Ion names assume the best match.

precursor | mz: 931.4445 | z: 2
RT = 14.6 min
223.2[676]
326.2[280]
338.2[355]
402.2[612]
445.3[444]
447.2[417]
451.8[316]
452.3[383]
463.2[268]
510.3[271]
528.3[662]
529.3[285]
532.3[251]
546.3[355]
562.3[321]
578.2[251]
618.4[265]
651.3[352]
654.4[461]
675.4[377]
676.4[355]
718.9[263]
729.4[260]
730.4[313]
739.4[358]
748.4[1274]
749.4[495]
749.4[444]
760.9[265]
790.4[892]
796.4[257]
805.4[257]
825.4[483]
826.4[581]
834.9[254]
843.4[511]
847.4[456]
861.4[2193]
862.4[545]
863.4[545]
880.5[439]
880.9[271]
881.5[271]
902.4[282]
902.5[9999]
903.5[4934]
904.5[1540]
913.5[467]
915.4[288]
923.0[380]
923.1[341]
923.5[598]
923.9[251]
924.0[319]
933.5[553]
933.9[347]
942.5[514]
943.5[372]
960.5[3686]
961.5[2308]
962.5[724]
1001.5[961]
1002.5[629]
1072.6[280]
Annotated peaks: 532.3 = y4, 748.4 = y6, 805.4 = y7, 902.5 = y8, 451.8 = y8++, 1001.5 = y9, 1072.6 = y10, 825.4 = y15++, 445.3 = b4, 546.3 = b5, 675.4 = b6, 790.4 = b7, 861.4 = b8, 960.5 = b9, 730.4 = y6-H2O, 326.2 = b3-H2O, 528.3 = b5-H2O, 843.4 = b8-H2O, 942.5 = b9-H2O, 529.3 = b5-H2O M+1, 749.4 = y6 M+1, 862.4 = b8 M+1, 903.5 = y8 M+1, 943.5 = b9-H2O M+1, 961.5 = b9 M+1, 1002.5 = y9 M+1
Putative peptide: IVMTTEDAVPGTDEEVR
Match probability: 0.99
Mass error: -1.6 ppm | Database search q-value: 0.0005 | From protein: Tricalbin-3 (TCB3, Q03640) | Protein's organism: Saccharomyces cerevisiae | Peptide ends: one end was not made by the enzyme

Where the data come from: Biological source: Saccharomyces cerevisiae. Conditions of this sample: strain: BY4741; material: isolated vacuoles; genotype: vps35 deletion; time: stationary phase. Protein digestion was performed with trypsin. The fragment scans are low resolution (about ±0.5 m/z).